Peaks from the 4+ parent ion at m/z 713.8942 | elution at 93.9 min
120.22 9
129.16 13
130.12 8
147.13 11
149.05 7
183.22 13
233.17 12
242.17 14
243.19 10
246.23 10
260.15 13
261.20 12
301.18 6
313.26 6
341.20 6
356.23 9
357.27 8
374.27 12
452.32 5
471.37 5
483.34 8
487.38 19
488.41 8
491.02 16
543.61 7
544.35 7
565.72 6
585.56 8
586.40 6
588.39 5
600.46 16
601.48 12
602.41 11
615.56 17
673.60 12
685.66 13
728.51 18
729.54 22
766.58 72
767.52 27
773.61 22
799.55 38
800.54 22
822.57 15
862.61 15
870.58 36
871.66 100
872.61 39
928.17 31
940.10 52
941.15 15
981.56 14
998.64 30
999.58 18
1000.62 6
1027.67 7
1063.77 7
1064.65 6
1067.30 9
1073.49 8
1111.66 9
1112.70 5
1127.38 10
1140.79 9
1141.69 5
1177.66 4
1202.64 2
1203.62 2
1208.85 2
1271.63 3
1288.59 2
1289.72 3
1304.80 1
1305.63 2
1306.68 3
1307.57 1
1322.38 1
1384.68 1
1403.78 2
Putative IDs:
* DKNLMNSGAKETLEPLIQAAQLLQVK (prob. 99%)
Calculated mass: 2851.5477 Da; Precursor mass error: -0.0 ppm; Share of listed intensity explained: 54%; Species: Mus musculus; Observed mass: 2851.548 Da; Order not fixed by the main ion series: D1-L4, M5-T12, L13-E14, P15-L16
Labelled peaks: 147.13 is y1, 246.23 is y2, 374.27 is y3, 487.38 is y4, 600.46 is y5, 728.51 is y6, 799.55 is y7, 870.58 is y8, 998.64 is y9, 1111.66 is y10, 471.37 is b4, 1289.72 is b12, 766.58 is b14 2+, 871.66 is b16 2+, 928.17 is b17 2+, 1027.67 is b19 2+, 685.66 is b19 3+, 1127.38 is b21 2+, 129.16 is y1-H2O, 356.23 is y3-H2O, 981.56 is y9-NH3, 773.61 is y14-H2O 2+, 341.20 is b3-NH3, 1271.63 is b12-H2O, 1384.68 is b13-H2O, 862.61 is b16-H2O 2+, 488.41 is y4 isotope, 800.54 is y7 isotope, 999.58 is y9 isotope, 1112.70 is y10 isotope

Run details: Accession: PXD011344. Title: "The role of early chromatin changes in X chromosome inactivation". Organism(s): Mus musculus. Sample details: strain: TX1072 female embryonic stem cell line or derived clone; material: embryonic stem cell nuclear extract; extract: anti-FLAG immunoprecipitation, on-bead digest. Enzyme used for proteolysis: trypsin. Fragment spectra were generated by HCD and measured on Orbitrap Fusion. Fragments were measured at unit resolution, so match them within 0.5 m/z.